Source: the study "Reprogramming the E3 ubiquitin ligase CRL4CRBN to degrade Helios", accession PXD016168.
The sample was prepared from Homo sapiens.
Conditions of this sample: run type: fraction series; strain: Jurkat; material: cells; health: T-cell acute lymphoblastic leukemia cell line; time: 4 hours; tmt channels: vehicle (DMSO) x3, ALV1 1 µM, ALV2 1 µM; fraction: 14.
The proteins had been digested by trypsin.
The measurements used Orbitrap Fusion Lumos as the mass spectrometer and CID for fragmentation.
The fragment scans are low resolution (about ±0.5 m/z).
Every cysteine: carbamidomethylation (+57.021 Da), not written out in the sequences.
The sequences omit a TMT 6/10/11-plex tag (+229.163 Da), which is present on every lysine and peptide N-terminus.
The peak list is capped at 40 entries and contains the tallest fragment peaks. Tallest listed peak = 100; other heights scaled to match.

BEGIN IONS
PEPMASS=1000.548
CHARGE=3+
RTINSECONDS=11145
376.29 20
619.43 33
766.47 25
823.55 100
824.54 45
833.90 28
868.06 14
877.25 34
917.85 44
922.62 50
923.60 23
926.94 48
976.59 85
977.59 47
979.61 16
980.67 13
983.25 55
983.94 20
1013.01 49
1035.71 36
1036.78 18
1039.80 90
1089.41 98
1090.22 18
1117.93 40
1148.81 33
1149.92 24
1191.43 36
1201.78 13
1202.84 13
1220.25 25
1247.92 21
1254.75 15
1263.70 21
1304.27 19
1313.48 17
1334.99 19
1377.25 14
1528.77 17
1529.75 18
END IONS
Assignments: y1+ (376.29), y4+ (619.43), y5+ (766.47), y6+ (823.55), y7+ (922.62), y8+ (1035.71), y9+ (1148.81), y10+ (1247.92), y11+ (1334.99), y17++ (1013.01), b7+ (976.59), b9+ (1201.78), b12+ (1528.77), b13++ (833.90), b14++ (877.25), b15++ (926.94), b16++ (983.25), b17++ (1039.80), b18++ (1089.41), b19++ (1117.93), b20++ (1191.43), b14-H2O++ (868.06), y6+ isotope (824.54), y7+ isotope (923.60), b7+ isotope (977.59), y8+ isotope (1036.78), y9+ isotope (1149.92), b12+ isotope (1529.75)
Best match: ATPTTCDPQLVDHSVLLVGFGSVK (confidence 0.99)
Modified residues: only the fixed ones
Elemental formula: C128[13C]8H221N31[15N]2O40S
Share of listed intensity explained: 83%
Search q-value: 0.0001
Protein's organism: Homo sapiens
Residues whose order the peaks leave open: A1-D7, P8-Q9, L10-D12, G21-V23